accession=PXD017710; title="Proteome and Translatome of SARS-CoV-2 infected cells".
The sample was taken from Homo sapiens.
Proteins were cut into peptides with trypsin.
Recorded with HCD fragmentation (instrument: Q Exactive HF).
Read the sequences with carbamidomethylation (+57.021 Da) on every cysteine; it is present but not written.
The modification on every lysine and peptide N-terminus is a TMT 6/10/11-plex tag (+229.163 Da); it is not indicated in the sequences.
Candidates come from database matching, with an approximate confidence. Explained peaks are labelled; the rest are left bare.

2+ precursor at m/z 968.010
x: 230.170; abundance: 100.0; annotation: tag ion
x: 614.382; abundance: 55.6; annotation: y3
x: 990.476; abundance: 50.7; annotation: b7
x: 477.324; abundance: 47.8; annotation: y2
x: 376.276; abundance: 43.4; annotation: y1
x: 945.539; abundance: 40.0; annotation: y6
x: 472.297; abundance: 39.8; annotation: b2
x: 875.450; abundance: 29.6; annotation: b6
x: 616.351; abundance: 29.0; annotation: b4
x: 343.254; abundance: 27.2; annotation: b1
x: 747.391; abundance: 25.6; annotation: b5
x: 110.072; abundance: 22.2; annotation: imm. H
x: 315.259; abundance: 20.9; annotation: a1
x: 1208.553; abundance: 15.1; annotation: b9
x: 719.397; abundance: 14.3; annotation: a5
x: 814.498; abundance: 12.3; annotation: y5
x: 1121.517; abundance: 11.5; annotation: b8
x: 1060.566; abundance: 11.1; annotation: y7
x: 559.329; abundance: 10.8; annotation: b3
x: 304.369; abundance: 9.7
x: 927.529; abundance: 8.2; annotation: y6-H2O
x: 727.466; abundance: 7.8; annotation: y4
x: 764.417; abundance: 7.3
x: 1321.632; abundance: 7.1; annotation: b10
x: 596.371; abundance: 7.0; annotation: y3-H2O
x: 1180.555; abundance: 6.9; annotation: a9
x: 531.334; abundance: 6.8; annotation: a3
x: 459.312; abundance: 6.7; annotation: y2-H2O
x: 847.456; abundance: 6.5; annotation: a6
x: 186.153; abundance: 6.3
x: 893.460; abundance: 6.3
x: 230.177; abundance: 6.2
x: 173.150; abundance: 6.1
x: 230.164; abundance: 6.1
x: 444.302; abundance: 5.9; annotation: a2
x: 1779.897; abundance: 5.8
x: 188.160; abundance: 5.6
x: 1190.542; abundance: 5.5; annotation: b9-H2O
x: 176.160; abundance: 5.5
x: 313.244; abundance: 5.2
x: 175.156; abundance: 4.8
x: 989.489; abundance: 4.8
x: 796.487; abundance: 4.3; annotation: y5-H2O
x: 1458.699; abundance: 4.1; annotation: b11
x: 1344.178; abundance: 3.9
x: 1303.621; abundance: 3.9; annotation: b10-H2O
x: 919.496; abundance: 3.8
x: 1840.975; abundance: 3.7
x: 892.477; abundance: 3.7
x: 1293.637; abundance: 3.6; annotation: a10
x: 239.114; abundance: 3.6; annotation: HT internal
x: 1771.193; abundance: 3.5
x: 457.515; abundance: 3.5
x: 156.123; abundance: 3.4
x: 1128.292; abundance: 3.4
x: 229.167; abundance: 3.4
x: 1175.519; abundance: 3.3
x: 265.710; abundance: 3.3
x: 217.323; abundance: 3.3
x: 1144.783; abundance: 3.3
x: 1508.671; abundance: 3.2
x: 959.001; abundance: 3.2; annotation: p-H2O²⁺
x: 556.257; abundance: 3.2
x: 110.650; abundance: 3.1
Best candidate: LESGMQN(deam)MSIHTK, probability 99%
Elemental formula: C76[13C]8H141N19[15N]2O26S2 | Bond coverage: 12 of 12 | Protein: Keratin, type II cytoskeletal 8 (KRT8, P05787) | Residues: 402-414 | Species: Homo sapiens